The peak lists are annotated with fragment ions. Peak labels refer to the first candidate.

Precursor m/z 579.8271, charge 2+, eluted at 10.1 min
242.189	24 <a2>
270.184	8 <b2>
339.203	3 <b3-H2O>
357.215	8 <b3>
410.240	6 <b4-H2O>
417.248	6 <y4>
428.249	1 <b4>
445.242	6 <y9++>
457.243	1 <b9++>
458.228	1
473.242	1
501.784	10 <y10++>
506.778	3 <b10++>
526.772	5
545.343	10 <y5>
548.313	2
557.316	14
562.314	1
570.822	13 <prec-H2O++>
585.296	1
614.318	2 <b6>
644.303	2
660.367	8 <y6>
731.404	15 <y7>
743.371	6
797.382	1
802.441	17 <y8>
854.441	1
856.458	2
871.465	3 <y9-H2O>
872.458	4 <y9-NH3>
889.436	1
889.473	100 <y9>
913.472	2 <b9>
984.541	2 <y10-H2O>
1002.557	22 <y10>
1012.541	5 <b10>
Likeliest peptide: [+57.0215]-VLSAADKGNVK
Confidence: toss-up
Neutral mass: 1157.640 Da

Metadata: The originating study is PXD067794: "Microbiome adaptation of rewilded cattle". Organism of origin: Bos taurus. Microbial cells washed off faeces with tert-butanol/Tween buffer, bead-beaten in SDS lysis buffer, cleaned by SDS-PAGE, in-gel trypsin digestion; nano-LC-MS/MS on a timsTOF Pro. The sample: material: feces; setting: rewilded free-ranging herd, forest and coastal foraging; extract: microbial cell protein, in-gel tryptic digest. Digest: trypsin. Instrument | timsTOF Pro.